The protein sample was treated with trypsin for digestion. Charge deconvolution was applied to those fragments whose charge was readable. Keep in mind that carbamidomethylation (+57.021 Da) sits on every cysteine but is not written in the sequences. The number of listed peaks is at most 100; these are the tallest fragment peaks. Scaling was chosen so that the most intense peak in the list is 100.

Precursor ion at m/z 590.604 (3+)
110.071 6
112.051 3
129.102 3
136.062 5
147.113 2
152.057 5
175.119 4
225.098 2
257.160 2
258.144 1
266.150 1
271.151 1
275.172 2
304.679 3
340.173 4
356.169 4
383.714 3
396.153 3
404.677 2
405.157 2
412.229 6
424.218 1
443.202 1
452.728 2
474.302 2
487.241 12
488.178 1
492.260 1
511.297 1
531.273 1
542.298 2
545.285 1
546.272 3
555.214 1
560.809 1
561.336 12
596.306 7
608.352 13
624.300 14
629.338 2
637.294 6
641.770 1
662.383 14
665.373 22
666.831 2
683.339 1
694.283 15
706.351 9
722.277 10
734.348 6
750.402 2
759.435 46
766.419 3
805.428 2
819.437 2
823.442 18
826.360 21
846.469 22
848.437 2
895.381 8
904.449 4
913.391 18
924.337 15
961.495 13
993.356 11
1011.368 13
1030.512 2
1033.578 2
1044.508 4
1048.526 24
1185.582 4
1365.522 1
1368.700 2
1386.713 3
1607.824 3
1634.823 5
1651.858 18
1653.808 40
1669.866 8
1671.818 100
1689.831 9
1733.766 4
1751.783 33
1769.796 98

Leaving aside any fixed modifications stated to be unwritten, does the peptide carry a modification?
Yes, the peptide has phosphorylation on S3.

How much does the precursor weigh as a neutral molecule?
1768.790 Da. Working: subtract the proton mass 1.00728 from the m/z, then multiply by 3.

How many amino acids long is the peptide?
The peptide is 15 residues long.

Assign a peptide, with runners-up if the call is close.
1. RNS[Phospho]FHSDSPTSSLVR (prob. 0.99)

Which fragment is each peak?
imm. H at 110.071 | y(1) at 175.119 | y(2)-NH3 at 257.160 | b(2) at 271.151 | b(3)-H3PO4 at 340.173 | b(6)-H3PO4++ at 356.169 | b(6)-H2O++ at 396.153 | b(6)++ at 405.157 | y(4) at 474.302 | b(4)-H3PO4 at 487.241 | y(5) at 561.336 | b(5)-H3PO4 at 624.300 | y(6) at 662.383 | y(12)++ at 666.831 | a(5) at 694.283 | b(5) at 722.277 | y(7) at 759.435 | b(7)-H3PO4 at 826.360 | y(8) at 846.469 | b(8)-H3PO4 at 913.391 | b(7) at 924.337 | y(9) at 961.495 | b(8)-H2O at 993.356 | b(8) at 1011.368 | y(10)-H2O at 1030.512 | y(10) at 1048.526 | y(11) at 1185.582 | b(12)-H2O at 1365.522 | parent at 1769.796

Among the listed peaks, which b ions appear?
b2, b5, b6, b7 and b8.